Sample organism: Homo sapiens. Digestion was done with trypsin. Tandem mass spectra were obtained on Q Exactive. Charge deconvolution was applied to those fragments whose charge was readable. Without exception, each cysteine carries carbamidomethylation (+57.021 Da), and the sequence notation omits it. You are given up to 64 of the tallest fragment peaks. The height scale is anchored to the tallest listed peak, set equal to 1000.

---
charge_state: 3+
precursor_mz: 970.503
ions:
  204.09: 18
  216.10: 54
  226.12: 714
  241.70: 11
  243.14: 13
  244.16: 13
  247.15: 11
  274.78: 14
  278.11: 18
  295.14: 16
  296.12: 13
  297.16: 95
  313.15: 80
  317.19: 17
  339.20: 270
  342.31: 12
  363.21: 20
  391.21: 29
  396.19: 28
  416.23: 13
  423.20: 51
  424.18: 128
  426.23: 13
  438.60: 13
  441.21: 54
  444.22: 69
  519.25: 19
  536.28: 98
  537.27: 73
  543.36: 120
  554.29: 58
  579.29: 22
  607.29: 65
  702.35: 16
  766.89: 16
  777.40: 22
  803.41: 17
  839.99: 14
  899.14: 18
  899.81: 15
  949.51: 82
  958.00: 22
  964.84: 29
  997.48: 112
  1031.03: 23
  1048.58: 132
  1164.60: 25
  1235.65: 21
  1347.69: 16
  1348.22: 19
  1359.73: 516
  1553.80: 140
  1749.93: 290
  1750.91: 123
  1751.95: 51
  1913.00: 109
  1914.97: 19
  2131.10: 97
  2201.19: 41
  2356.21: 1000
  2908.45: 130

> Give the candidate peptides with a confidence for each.
1. QSPQLPQAFYPVGHPVDVSFGDLLAAR: 99%

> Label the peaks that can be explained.
m/z 317.19: y3
m/z 543.36: y5
m/z 949.51: y9
m/z 1048.58: y10
m/z 1359.73: y13
m/z 1553.80: y15
m/z 777.40: y15^2
m/z 1749.93: y17
m/z 1913.00: y18
m/z 2131.10: y20
m/z 2356.21: y22
m/z 1347.69: y25^2
m/z 216.10: b2
m/z 313.15: b3
m/z 441.21: b4
m/z 554.29: b5
m/z 295.14: b3-H2O
m/z 296.12: b3-NH3
m/z 423.20: b4-H2O
m/z 424.18: b4-NH3
m/z 536.28: b5-H2O
m/z 537.27: b5-NH3
m/z 766.89: b14-H2O^2
m/z 964.84: precursor-NH3^3
m/z 226.12: PQ internal
m/z 297.16: PQA internal
m/z 339.20: PQL internal
m/z 391.21: PVGH internal
m/z 426.23: SPQL internal
m/z 444.22: PQAF internal
m/z 607.29: PQAFY internal

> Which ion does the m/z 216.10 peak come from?
That peak, m/z 216.10, is b2: the first 2 residues (QS), charge 1+.